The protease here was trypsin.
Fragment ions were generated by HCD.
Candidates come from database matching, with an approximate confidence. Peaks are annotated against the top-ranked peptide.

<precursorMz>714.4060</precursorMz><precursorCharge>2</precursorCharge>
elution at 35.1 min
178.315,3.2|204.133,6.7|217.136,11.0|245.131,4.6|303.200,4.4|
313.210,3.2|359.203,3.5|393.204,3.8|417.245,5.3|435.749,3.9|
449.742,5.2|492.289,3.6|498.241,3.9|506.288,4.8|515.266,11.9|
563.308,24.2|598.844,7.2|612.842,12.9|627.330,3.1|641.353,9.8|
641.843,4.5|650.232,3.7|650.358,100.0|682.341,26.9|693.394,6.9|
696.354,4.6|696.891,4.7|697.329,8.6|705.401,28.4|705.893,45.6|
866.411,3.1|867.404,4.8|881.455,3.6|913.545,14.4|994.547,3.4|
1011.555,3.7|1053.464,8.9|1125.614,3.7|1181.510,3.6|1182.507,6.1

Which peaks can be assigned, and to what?
y2+ +GK at 204.133, y3+ +V at 303.200, y4+ +N at 417.245, y9+ at 913.545, b2+ +RR at 313.210, b4+ +SD at 515.266, b7++ +GVN at 393.204, b8++ +I at 449.742, b9+ +I at 1011.555, b9++ at 506.288, b10+ +N at 1125.614, b10++ at 563.308, b11++ +V at 612.842, b12++ +G at 641.353, b4-NH3+ at 498.241, b8-NH3+ at 881.455, b9-NH3+ at 994.547, precursor-H2O++ at 705.401, precursor-NH3++ at 705.893

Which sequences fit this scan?
RRSDGVNIINVGK
Match confidence: 99%